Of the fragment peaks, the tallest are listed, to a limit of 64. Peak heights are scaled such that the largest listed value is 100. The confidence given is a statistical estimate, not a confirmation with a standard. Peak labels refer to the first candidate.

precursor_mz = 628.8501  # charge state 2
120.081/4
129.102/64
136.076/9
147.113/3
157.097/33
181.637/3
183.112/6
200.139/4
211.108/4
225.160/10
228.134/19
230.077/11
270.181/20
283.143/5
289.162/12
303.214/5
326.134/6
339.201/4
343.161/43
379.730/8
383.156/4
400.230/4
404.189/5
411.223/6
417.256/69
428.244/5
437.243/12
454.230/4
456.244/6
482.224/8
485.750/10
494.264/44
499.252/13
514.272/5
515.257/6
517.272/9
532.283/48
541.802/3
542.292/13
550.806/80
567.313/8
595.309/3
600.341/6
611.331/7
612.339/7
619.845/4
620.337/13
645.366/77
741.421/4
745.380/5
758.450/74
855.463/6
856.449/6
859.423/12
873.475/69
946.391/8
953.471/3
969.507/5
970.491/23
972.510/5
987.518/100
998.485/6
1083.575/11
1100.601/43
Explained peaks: y8 = 987.518 | y9++ = 550.806 | y5 = 645.366 | y6 = 758.450 | y3 = 417.256 | y7 = 873.475 | a2 = 129.102 | y4 = 532.283 | y8++ = 494.264 | y9 = 1100.601 | int LND = 343.161 | b2 = 157.097 | y8-NH3 = 970.491 | b3 = 270.181 | int LN = 228.134 | precursor-NH3++ = 620.337 | y9-NH3++ = 542.292 | b5 = 499.252 | y7++ = 437.243 | y9-NH3 = 1083.575 | int ND = 230.077 | y8-NH3++ = 485.750 | y6++ = 379.730 | b5-NH3 = 482.224 | b6 = 612.339 | y10++ = 600.341 | int LNDL = 456.244 | y7-H2O = 855.463 | y7-NH3 = 856.449 | y4-NH3 = 515.257 | y4-H2O = 514.272 | y2 = 303.214 | y8-H2O = 969.507 | int LN-CO = 200.139 | y3-NH3 = 400.230 | y6-NH3 = 741.421 | precursor-H2O++ = 619.845 | y1 = 147.113 | y9-H2O++ = 541.802 | b6-NH3 = 595.309
Best match: GVLNDLLDNRK
Reliability: 99%
Alternatives: none
Modified residues: none
Molecular formula: C53H93N17O18
Theoretical neutral mass: 1255.6884 Da
Mass error: -2.2 ppm
Explained intensity: 87%
Backbone bonds with an ion: 10 of 10
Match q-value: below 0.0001
Species: Arabidopsis thaliana

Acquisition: organism=Arabidopsis thaliana. Conditions of this sample: genotype: DCS2 overexpression (YFP tag); treatment: immunoprecipitation bait DCS2 (YFP tag). The peptides result from digestion with trypsin. Data were collected with HCD fragmentation on Orbitrap Fusion.